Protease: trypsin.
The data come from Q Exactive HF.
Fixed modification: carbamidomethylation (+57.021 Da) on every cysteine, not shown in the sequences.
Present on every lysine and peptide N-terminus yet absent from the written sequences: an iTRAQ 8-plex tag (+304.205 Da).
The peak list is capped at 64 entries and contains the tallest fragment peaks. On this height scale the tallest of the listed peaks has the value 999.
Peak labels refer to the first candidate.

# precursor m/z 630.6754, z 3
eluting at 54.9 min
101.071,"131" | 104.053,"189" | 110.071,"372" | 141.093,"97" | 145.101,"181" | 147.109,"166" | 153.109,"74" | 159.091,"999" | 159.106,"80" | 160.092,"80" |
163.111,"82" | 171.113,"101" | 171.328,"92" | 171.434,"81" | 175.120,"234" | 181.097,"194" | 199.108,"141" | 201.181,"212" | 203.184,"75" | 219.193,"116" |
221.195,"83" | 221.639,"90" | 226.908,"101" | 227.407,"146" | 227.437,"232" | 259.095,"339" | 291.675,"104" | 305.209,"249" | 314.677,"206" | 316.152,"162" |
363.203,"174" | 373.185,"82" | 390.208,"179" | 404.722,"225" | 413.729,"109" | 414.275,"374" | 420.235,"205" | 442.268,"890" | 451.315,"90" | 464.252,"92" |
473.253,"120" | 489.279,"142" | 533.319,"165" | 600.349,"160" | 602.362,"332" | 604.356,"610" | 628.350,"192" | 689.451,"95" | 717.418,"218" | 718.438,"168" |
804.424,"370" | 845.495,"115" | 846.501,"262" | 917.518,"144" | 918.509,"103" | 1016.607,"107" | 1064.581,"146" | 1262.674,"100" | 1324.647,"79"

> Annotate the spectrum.
175.120 y1
390.208 y4
489.279 y5
602.362 y6
804.424 y8
917.518 y9
1064.581 y10
1262.674 y12
442.268 b1
221.639 b1^2
628.350 b2
314.677 b2^2
363.203 b3^2
413.729 b4^2
373.185 y4-NH3
404.722 b4-H2O^2
414.275 a1
600.349 a2
171.113 internal-PT-CO
181.097 internal-PT-H2O
199.108 internal-PT
316.152 internal-ISD
110.071 Imm-H
159.091 Imm-W

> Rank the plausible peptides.
HWPTFISDIVGASR
Confidence in the match: 99%
Runners-up: none

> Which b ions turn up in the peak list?
b1, b2, b3 and b4.